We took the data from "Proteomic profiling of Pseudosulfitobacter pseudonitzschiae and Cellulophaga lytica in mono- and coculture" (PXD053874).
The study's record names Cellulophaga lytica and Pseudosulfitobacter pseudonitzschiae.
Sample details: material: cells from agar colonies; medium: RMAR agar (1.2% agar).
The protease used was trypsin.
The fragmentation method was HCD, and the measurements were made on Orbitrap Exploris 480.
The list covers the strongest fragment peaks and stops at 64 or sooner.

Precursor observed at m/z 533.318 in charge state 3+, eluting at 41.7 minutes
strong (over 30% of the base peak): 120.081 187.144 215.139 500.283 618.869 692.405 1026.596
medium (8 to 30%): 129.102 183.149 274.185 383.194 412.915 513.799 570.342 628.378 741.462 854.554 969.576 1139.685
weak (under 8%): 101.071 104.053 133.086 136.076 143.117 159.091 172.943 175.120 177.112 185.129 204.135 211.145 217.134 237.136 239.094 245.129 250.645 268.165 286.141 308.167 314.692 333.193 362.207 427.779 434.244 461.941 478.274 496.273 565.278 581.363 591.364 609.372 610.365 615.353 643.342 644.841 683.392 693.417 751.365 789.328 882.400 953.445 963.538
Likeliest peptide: TLFPIGDLLKPEVR (confident, 99%)
Modifications: none; Matched intensity: 81%; Bond coverage: 11 of 13; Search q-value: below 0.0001; Source protein: tRNA-specific 2-thiouridylase MnmA (mnmA, F0RGM8); Organism: Cellulophaga lytica; Stretches of unproven order: T1-L2, P11-E12
Annotated peaks:
120.081 imm(F)
175.120 y1
183.149 internal PI-CO
187.144 a2
211.145 internal PI
215.139 b2
217.134 internal FP-CO
245.129 internal FP
250.645 y4²⁺
268.165 internal PIG
274.185 y2
286.141 internal IGD
314.692 y5²⁺
362.207 b3
383.194 internal PIGD
412.915 y11³⁺
427.779 y7²⁺
461.941 y12³⁺
500.283 y4
513.799 y9²⁺
570.342 y10²⁺
610.365 y5-H2O
618.869 y11²⁺
628.378 y5
683.392 y12-H2O²⁺
692.405 y12²⁺
741.462 y6
854.554 y7
969.576 y8
1026.596 y9
1139.685 y10